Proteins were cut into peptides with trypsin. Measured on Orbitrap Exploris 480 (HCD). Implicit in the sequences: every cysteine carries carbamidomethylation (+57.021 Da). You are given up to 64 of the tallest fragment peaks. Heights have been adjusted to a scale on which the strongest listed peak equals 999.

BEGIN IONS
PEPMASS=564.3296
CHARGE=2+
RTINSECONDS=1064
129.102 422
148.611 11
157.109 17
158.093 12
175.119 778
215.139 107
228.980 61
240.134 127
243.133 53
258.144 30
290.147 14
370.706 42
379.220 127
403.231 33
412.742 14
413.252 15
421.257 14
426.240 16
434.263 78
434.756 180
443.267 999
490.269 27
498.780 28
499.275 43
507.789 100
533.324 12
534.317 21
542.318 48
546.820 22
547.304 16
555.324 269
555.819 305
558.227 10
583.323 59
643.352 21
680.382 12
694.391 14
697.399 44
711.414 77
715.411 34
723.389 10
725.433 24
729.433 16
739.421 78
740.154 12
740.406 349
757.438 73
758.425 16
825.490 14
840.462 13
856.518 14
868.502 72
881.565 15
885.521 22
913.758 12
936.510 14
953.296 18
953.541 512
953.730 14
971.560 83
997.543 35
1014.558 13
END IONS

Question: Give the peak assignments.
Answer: y1 +R at 175.12 | y2 +D at 290.15 | y3 +L at 403.23 | y6 +PTR at 757.44 | y6++ at 379.22 | y7 +K at 885.52 | y7++ at 443.27 | y8 +E at 1014.56 | y8++ at 507.79 | b2 +IE at 243.13 | b6 at 725.43 | b8 +LD at 953.54 | y1-H2O at 157.11 | y1-NH3 at 158.09 | y5-NH3 at 643.35 | y6-H2O at 739.42 | y6-NH3 at 740.41 | y6-NH3++ at 370.71 | y7-NH3 at 868.50 | y7-H2O++ at 434.26 | y7-NH3++ at 434.76 | y8-NH3 at 997.54 | y8-H2O++ at 498.78 | y8-NH3++ at 499.28 | b8-NH3 at 936.51 | a2 at 215.14 | parent-H2O++ at 555.32 | parent-NH3++ at 555.82 | internal-EK-H2O at 240.13 | internal-EK at 258.14 | internal-PTRLD at 583.32

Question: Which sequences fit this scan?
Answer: IEKPTRLDR
Est. probability: 0.99

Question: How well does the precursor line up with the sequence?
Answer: The calculated value is m/z 564.3302, and the resulting error is -1.1 ppm.

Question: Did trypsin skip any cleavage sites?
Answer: Yes, 1: after R6.